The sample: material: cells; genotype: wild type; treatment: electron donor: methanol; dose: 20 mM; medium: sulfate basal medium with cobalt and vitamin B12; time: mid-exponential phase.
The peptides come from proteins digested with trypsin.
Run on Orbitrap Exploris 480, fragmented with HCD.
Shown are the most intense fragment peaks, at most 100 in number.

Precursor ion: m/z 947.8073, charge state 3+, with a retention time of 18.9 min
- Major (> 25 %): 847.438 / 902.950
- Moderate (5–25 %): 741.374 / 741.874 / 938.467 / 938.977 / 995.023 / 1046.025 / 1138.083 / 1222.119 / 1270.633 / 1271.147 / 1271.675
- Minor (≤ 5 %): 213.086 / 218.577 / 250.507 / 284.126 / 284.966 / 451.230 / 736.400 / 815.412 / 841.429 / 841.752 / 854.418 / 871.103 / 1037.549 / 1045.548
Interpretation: ETAPPAGQTLAPPEPADRTPASPQDQAK
Estimated confidence: fairly confident
Alternative assignments: nothing close
Modified residues: none
Chemical formula: C121H193N35O44
Calculated monoisotopic mass: 2840.3941 Da
Bond coverage: 9 of 27
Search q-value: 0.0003
Protein: Flagellar motor protein MotB (C3Y92_18485, A0A4P6HPA4)
Protein positions: 294-321
Observed mass: 2840.400 Da
Fragment assignments:
213.09,b2-H2O
284.13,b3-H2O
451.23,internal-PPAGQ
741.37,y14++
741.87,y14++ 13C
847.44,y25+++
854.42,y16++
902.95,y17++
938.47,y18++
995.02,y19++
1045.55,y20++
1138.08,y22++
1222.12,y24++
1270.63,y25++